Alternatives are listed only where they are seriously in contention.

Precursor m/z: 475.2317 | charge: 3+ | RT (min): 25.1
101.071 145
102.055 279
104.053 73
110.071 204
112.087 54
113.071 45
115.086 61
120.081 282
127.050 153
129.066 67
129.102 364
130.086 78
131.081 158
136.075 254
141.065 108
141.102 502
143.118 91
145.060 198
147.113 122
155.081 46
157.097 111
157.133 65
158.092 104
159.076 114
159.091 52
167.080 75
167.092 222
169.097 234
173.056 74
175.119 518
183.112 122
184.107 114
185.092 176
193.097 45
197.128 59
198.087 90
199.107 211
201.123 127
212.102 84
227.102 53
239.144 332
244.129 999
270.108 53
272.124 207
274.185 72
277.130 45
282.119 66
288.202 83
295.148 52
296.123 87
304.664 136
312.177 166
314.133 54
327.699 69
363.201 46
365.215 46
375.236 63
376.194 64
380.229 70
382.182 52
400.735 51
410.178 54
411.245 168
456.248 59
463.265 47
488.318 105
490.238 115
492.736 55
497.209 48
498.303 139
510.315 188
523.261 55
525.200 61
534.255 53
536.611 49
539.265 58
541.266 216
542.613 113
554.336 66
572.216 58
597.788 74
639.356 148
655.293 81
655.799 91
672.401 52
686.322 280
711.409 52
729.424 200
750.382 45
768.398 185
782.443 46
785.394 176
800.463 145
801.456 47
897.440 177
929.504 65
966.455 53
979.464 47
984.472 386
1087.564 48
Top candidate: (cam)-DVAPSEEEVVHR 65%; alternatively D(cam)VAPSEEEVVHR 20%
The fragments leave the site open.
Source protein: Small ribosomal subunit protein uS10 domain-containing protein (PTTT1_LOCUS33164, A0A8J9X5R5)
Location: 10-21
Peak identities for the first candidate: 102.055 Imm-E, 110.071 Imm-H, 112.087 Imm-R-NH3, 145.060 a1+, 158.092 y1-NH3+, 173.056 b1+, 175.119 y1+, 244.129 a2+, 272.124 b2+, 295.148 y2-NH3+, 296.123 int PSE-H2O, 312.177 y2+, 314.133 int PSE, 411.245 y3+, 492.736 y8++, 510.315 y4+, 541.266 y9++, 572.216 int PSEEE, 639.356 y5+, 750.382 y6-H2O+, 768.398 y6+, 897.440 y7+, 966.455 y8-H2O+, 984.472 y8+

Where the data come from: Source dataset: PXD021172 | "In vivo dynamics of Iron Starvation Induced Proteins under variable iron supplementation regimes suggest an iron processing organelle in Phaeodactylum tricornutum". Sample source (organism): Phaeodactylum tricornutum. Digestion protease: trypsin. Source instrument: Q Exactive Plus.